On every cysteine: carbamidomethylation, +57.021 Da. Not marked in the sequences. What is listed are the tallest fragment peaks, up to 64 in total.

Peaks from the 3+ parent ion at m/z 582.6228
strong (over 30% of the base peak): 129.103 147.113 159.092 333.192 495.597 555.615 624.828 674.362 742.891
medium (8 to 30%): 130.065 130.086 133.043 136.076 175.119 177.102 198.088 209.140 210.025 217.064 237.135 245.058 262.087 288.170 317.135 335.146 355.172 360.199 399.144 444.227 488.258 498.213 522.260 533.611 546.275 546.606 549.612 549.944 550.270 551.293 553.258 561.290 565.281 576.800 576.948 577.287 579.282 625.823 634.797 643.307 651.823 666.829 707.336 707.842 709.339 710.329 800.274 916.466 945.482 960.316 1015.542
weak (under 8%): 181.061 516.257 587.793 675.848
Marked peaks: 147.113 (y1), 333.192 (y2), 945.482 (y8), 551.293 (y9 2+), 624.828 (y10 2+), 674.362 (y11 2+), 742.891 (y12 2+), 495.597 (y12 3+), 533.611 (y13 3+), 262.087 (b2), 399.144 (b3), 498.213 (b4), 579.282 (b10 2+), 643.307 (b11 2+), 707.336 (b12 2+), 129.103 (y1-H2O), 130.086 (y1-NH3), 444.227 (y3-NH3), 198.088 (b2-CH4SO), 245.058 (b2-NH3), 335.146 (b3-CH4SO), 634.797 (b11-NH3 2+), 561.290 (precursor-CH4SO 3+), 576.948 (precursor-NH3 3+), 209.140 (HV-CO internal), 237.135 (HV internal), 159.092 (immonium W), 577.287 (precursor-NH3 3+ isotope), 707.842 (b12 2+ isotope)
Proposed sequence: M(ox)NHVFRPTSAQQWK
Confidence: 0.99
Monoisotopic mass: 1744.8468 Da
Mass error: -0.1 ppm
Explained intensity: 58%
Cleavages seen: 10 of 13
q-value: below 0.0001
From protein: Metallo-beta-lactamase domain-containing protein (FRAAL1967, Q0RPB6)
Location: 218-231

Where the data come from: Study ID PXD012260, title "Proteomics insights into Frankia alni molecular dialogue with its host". Source organism: Frankia alni ACN14a. Experimental condition: strain: ACN14a. Proteolysis: trypsin. Mass spectrometer used: Q Exactive.